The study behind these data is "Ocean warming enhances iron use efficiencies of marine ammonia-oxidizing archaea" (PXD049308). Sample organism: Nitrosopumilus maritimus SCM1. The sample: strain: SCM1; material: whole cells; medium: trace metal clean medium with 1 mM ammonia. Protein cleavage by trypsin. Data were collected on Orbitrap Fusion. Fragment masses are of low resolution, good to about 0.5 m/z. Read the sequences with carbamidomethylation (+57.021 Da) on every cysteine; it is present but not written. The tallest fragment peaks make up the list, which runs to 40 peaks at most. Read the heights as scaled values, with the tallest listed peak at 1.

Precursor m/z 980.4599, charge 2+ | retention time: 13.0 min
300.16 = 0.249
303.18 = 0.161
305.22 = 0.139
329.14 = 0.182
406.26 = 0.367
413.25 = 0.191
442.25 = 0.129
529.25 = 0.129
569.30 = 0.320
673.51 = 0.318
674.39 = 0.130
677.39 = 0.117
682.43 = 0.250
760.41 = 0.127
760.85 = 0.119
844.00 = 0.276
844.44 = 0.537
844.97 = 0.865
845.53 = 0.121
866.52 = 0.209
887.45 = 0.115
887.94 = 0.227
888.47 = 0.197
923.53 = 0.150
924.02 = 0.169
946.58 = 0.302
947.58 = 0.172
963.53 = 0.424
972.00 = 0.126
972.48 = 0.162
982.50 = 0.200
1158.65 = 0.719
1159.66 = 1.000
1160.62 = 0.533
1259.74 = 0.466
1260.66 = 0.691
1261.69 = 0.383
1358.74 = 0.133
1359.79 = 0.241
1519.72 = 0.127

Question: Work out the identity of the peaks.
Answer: 303.18: y2+ +QR; 673.51: y5+ +KLE; 946.58: y8+ +SAD; 1158.65: y10+ +PD; 1259.74: y11+ +T; 1358.74: y12+ +V; 844.00: y15++ +PAC; 887.45: y16++ +S; 442.25: b5+; 674.39: y5+ isotope; 947.58: y8+ isotope

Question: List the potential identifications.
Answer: DASPACVTPDSADKLEQR (99%)

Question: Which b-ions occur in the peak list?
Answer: b5.

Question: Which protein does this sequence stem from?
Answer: Beta-lactamase domain protein (Nmar_1358, A9A2L5), residues 130 to 147.